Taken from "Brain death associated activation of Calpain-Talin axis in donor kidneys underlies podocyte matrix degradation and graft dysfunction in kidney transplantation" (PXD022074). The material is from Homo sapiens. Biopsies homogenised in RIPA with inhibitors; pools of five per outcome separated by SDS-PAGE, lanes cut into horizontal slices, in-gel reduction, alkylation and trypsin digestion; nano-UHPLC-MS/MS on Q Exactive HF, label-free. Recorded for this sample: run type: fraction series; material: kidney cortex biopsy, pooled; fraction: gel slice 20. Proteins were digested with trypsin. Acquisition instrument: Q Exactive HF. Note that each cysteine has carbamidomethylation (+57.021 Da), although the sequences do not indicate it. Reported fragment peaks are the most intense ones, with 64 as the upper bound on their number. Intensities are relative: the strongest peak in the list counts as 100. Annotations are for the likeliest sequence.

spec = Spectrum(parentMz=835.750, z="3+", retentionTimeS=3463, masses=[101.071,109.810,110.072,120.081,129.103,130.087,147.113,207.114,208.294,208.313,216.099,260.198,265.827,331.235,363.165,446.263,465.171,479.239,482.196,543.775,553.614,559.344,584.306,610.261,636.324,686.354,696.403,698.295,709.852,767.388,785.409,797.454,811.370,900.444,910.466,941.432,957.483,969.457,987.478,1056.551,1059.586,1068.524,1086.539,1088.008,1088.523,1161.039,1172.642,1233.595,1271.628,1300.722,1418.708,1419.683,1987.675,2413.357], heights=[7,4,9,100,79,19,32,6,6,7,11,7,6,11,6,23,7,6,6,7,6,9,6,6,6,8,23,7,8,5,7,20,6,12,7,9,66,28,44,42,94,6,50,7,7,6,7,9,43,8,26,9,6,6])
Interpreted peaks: 120.08 imm F; 129.10 y1-H2O; 957.48 y8; 1086.54 b11; 987.48 b10; 1271.63 y11; 1056.55 y9; 147.11 y1; 969.46 b10-H2O; 1418.71 y12; 696.40 y6; 446.26 y4; 797.45 y7; 130.09 y1-NH3; 900.44 b9; 331.24 y3; 216.10 internal SQ; 110.07 imm H; 1233.60 b12; 559.34 y5; 709.85 y12^2; 686.35 b7; 785.41 b8; 101.07 imm Q; 260.20 y2; 543.78 b11^2; 479.24 y8^2; 636.32 y11^2; 363.17 internal FSQ; 1068.52 b11-H2O
Peptide: KVNAEGSVDSVFSQVCTHLDALK at M+1, 90%
Chemical formula: C107H174N30O37S
Theoretical neutral mass: 2503.2377 Da
Share of listed intensity explained: 75%
Protein: Adenylate kinase isoenzyme 1 (AK1, P00568)
Position in protein: 172-194
Protein's organism: Homo sapiens
Stretches of unproven order: K1-S7, S13-Q14